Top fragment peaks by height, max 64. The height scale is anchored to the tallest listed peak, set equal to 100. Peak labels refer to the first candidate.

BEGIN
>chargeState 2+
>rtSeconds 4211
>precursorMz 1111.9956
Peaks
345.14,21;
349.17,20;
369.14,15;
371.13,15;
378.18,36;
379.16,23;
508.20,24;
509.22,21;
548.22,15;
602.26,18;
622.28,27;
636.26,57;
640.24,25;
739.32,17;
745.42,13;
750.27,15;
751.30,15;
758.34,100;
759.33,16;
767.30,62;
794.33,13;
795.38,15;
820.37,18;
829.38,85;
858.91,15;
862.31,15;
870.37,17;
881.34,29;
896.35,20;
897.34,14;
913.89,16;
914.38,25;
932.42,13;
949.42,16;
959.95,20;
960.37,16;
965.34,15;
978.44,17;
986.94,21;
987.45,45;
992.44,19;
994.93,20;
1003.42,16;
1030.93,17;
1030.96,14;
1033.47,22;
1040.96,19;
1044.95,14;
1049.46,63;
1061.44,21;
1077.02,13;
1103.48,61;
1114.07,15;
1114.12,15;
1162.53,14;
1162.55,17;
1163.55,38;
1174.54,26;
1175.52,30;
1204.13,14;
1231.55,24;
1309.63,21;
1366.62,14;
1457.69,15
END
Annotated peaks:
internal SQE	345.14
y3+	378.18
b3+	379.16
b4+	508.20
b5+	636.26
b6-NH3+	750.27
y6+	758.34
b6+	767.30
y7+	829.38
b7-H2O+	896.35
b7-NH3+	897.34
b7+	914.38
y16-NH3++	978.44
y16++	986.94
y16++ isotope	987.45
y8+	992.44
b16++	1003.42
y9+	1049.46
b8+	1061.44
prec-NH3++	1103.48
y10+	1162.55
b9+	1174.54
b10+	1231.55
y11+	1309.63
Shortlist: {"YSQEQMFFIGYAHGWC(cam)AK": "secure, 99%"}
Modified residues: carbamidomethylation on C16; Mass error: +2.4 ppm; Bond coverage: 13 of 17; Observed mass: 2221.977 Da; Stretches of unproven order: Y1-S2, H13-W15, A17-K18

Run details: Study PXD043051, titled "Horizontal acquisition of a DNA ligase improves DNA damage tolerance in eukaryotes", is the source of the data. The sample was prepared from Adineta vaga. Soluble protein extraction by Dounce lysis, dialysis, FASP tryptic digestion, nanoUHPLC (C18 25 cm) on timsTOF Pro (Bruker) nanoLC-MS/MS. Protease for the digest: trypsin. Source instrument: timsTOF Pro.